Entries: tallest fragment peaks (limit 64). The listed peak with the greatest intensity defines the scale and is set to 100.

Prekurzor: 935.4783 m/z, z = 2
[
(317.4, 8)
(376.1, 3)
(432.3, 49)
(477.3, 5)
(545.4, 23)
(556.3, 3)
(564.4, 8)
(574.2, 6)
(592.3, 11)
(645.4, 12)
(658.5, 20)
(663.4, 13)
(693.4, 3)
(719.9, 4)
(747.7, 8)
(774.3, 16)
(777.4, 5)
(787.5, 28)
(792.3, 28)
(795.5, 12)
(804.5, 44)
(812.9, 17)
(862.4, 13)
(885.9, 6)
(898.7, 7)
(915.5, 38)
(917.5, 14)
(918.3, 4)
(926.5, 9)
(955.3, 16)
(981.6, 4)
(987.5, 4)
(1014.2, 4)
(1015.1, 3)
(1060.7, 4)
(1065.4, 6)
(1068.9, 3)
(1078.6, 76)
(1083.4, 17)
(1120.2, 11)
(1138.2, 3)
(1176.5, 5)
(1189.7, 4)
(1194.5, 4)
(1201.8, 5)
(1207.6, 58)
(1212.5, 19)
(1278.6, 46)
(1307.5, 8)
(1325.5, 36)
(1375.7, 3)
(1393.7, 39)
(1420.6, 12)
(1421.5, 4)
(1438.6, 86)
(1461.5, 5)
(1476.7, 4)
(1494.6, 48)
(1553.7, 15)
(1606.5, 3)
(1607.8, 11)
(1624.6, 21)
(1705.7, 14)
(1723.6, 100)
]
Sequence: VYLTDAEYQELIDAVK (confidence 99%)
Theoretical neutral mass: 1868.9408 Da; Share of listed intensity explained: 89%; Backbone bonds with an ion: 15 of 15; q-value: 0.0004; Measured neutral mass: 1868.942 Da; Order not shown by the fragments: none
Assigned peaks:
[
(317.4, 8) = y3
(376.1, 3) = b3
(432.3, 49) = y4
(477.3, 5) = b4
(545.4, 23) = y5
(556.3, 3) = unassigned
(564.4, 8) = a5
(574.2, 6) = b5-H2O
(592.3, 11) = b5
(645.4, 12) = b6-H2O
(658.5, 20) = y6
(663.4, 13) = b6
(693.4, 3) = unassigned
(719.9, 4) = unassigned
(747.7, 8) = y13^2+
(774.3, 16) = b7-H2O
(777.4, 5) = unassigned
(787.5, 28) = y7
(792.3, 28) = b7
(795.5, 12) = y14-H2O^2+
(804.5, 44) = y14^2+
(812.9, 17) = unassigned
(862.4, 13) = unassigned
(885.9, 6) = y15^2+
(898.7, 7) = unassigned
(915.5, 38) = y8
(917.5, 14) = unassigned
(918.3, 4) = unassigned
(926.5, 9) = precursor-H2O^2+
(955.3, 16) = b8
(981.6, 4) = unassigned
(987.5, 4) = unassigned
(1014.2, 4) = unassigned
(1015.1, 3) = unassigned
(1060.7, 4) = y9-H2O
(1065.4, 6) = b9-H2O
(1068.9, 3) = unassigned
(1078.6, 76) = y9
(1083.4, 17) = b9
(1120.2, 11) = unassigned
(1138.2, 3) = unassigned
(1176.5, 5) = unassigned
(1189.7, 4) = y10-H2O
(1194.5, 4) = b10-H2O
(1201.8, 5) = unassigned
(1207.6, 58) = y10
(1212.5, 19) = b10
(1278.6, 46) = y11
(1307.5, 8) = b11-H2O
(1325.5, 36) = b11
(1375.7, 3) = y12-H2O
(1393.7, 39) = y12
(1420.6, 12) = b12-H2O
(1421.5, 4) = unassigned
(1438.6, 86) = b12
(1461.5, 5) = unassigned
(1476.7, 4) = y13-H2O
(1494.6, 48) = y13
(1553.7, 15) = b13
(1606.5, 3) = b14-H2O
(1607.8, 11) = y14
(1624.6, 21) = b14
(1705.7, 14) = b15-H2O
(1723.6, 100) = b15
]

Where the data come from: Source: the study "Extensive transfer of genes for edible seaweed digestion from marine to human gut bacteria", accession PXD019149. Derived from Bacteroides thetaiotaomicron. The sample: strain: 3731. Protein digestion was performed with trypsin. Instrument used: LTQ Orbitrap Classic. Fragmentation used: CID. Fragment tolerance: 0.5 m/z.